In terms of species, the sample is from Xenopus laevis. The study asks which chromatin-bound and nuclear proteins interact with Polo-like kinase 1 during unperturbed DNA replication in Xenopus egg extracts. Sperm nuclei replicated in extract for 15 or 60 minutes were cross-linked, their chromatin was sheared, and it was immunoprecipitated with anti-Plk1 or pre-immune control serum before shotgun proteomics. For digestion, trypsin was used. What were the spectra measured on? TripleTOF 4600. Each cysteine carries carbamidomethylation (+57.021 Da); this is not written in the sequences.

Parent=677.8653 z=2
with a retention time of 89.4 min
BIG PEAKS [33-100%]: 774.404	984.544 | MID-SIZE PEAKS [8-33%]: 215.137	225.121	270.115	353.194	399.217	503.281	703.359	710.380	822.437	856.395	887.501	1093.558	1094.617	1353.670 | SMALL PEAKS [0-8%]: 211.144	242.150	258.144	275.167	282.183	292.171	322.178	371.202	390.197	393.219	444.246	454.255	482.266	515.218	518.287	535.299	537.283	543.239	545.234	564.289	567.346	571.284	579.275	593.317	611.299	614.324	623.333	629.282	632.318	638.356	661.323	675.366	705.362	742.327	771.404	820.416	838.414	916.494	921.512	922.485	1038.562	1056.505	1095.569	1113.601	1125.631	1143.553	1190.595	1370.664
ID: ELQPIAAELDQK
How sure: 99%
Other contenders: n/a
Chemical formula: C59H99N15O21 | Precursor mass error: +1.5 ppm | Bond coverage: 8 of 11 | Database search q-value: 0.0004 | Protein match: Short-chain specific acyl-CoA dehydrogenase, mitochondrial (acads.L, Q7T0Y5) | Stretches of unproven order: E1-Q3, Q11-K12
Fragment assignments: y2 at 275.167, y3 at 390.197, y4 at 503.281, y5 at 632.318, y6 at 703.359, y7 at 774.404, y8++ at 444.246, y9 at 984.544, y2-NH3 at 258.144, y5-H2O at 614.324, y10-NH3 at 1095.569, b2-H2O at 225.121, b11-H2O at 1190.595, a2 at 215.137, internal-PI at 211.144, internal-LQ at 242.150, internal-PIA at 282.183